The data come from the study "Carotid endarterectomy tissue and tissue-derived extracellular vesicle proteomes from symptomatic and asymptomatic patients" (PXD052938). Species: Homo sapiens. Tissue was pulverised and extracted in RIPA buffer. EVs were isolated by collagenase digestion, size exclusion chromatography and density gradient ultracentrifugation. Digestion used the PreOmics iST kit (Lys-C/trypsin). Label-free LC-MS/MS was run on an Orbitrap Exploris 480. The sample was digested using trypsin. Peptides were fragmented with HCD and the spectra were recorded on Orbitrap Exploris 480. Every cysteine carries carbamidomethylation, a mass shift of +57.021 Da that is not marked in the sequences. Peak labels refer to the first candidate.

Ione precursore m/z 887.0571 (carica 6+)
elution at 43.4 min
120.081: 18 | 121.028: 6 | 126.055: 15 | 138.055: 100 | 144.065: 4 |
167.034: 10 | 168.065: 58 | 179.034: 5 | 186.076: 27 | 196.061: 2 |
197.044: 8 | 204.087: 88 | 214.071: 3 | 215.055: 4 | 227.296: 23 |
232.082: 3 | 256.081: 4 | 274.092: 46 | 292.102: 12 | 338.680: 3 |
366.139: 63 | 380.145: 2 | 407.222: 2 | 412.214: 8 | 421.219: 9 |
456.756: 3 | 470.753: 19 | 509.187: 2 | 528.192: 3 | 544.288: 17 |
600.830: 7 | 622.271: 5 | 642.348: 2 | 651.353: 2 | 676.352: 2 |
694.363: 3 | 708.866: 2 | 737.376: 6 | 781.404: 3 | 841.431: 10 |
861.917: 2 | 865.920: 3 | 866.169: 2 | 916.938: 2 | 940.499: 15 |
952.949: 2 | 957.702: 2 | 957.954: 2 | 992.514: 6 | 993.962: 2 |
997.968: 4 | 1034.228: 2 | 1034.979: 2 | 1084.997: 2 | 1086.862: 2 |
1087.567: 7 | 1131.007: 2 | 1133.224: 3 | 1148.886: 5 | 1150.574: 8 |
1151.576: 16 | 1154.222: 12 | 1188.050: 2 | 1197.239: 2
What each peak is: nothing assigned
Peptide: unassigned
Precursor neutral mass: 5316.299 Da